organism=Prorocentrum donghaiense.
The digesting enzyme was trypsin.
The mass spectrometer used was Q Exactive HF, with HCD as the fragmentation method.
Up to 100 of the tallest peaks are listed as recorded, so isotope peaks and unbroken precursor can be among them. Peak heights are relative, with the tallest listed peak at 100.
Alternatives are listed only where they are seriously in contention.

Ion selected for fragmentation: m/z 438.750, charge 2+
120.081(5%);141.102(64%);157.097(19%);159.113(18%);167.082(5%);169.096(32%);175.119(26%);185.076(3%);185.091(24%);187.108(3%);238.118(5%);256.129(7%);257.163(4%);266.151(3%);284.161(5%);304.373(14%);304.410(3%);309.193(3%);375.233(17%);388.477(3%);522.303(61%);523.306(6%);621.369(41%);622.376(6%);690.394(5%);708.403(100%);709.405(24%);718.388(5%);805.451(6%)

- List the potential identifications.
  APSVFTVR - secure, 99%

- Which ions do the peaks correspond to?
  120.081 (F immonium) | 141.102 (a(2)) | 157.097 (internal-PS-CO) | 159.113 (internal-SV-CO) | 167.082 (internal-PS-H2O) | 169.096 (b(2)) | 175.119 (y(1)) | 185.091 (internal-PS) | 187.108 (internal-SV) | 238.118 (b(3)-H2O) | 256.129 (b(3)) | 257.163 (y(2)-NH3) | 266.151 (internal-PSV-H2O) | 284.161 (internal-PSV) | 375.233 (y(3)) | 522.303 (y(4)) | 523.306 (y(4) iso1) | 621.369 (y(5)) | 622.376 (y(5) iso1) | 690.394 (y(6)-H2O) | 708.403 (y(6)) | 709.405 (y(6) iso1) | 805.451 (y(7))

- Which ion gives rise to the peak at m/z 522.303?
  That's y(4) at m/z 522.303, in other words the last 4 residues (FTVR), charge 1+.